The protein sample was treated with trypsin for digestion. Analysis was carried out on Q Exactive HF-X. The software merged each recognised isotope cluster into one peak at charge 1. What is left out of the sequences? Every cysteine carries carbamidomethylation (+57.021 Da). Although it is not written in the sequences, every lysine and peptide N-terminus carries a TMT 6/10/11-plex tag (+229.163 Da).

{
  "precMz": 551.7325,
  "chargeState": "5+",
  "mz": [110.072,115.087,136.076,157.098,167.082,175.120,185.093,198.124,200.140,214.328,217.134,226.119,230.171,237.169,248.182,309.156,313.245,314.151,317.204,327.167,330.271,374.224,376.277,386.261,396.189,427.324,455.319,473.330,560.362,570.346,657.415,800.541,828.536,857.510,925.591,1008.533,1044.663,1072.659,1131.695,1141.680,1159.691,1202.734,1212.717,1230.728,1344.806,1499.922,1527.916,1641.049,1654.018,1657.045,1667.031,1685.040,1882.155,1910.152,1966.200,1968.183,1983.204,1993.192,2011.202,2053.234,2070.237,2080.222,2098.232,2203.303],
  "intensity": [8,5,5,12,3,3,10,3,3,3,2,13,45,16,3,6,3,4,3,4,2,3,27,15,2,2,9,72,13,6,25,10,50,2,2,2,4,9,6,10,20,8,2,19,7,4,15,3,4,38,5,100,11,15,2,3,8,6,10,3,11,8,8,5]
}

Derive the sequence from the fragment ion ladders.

The precursor at m/z 551.7325, charge 5+, has a neutral mass of 2753.626 Da.

The y-ion series, read from the C-terminus, with a start of 19.018 (water plus a proton):
y1 376.277: +357.259 = K(+229.16)
y2 473.330: +97.053 = P
y3 560.362: +87.032 = S
y4 657.415: +97.053 = P
Beyond the last y ion, up to the whole peptide (MH+): 2097.22 = residues not identified by this step

b ladder, read from the N-terminal end, beginning with a proton (1.007):
b1 317.204: +316.197 = S with the terminal +229.16
b2 374.224: +57.020 = G
b4 828.536: +454.312 = maybe K(+229.16) + P; order not shown
b5 925.591: +97.055 = P
b6 1072.659: +147.068 = F
b7 1159.691: +87.032 = S
b8 1230.728: +71.037 = A
b10 1685.040: +454.312 = maybe K(+229.16) + P; order not shown
b12 1910.152: +225.112 = maybe P + Q; order not shown
b13 2011.202: +101.050 = T
b14 2098.232: +87.030 = S

Combined: SG(454.312 Da)PFSA(454.312 Da)(225.112 Da)TSPSPK. These steps give only the mass of each gap.

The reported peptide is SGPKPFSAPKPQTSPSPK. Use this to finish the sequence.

PK(+229.16) accounts for the 454.312 gap (calc. 454.311).
PK(+229.16) accounts for the 454.312 gap (calc. 454.311).
PQ accounts for the 225.112 gap (calc. 225.111).
Calculated mass 2753.625 Da; observed 2753.626 Da.

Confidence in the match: high
Assignments: 157.098 is internal SP-CO | 167.082 is internal SP-H2O | 185.093 is internal SP | 198.124 is internal PQ-CO | 226.119 is internal PQ | 230.171 is whole tag | 237.169 is y(2)^2 | 309.156 is internal PQT-H2O | 317.204 is b(1) | 327.167 is internal PQT | 374.224 is b(2) | 376.277 is y(1) | 455.319 is y(2)-H2O | 473.330 is y(2) | 560.362 is y(3) | 657.415 is y(4) | 800.541 is a(4) | 828.536 is b(4) | 857.510 is internal PKPFSA | 925.591 is b(5) | 1044.663 is a(6) | 1072.659 is b(6) | 1131.695 is a(7) | 1159.691 is b(7) | 1202.734 is a(8) | 1212.717 is b(8)-H2O | 1230.728 is b(8) | 1657.045 is a(10) | 1667.031 is b(10)-H2O | 1685.040 is b(10) | 1882.155 is a(12) | 1910.152 is b(12) | 1983.204 is a(13) | 1993.192 is b(13)-H2O | 2011.202 is b(13) | 2070.237 is a(14) | 2080.222 is b(14)-H2O | 2098.232 is b(14)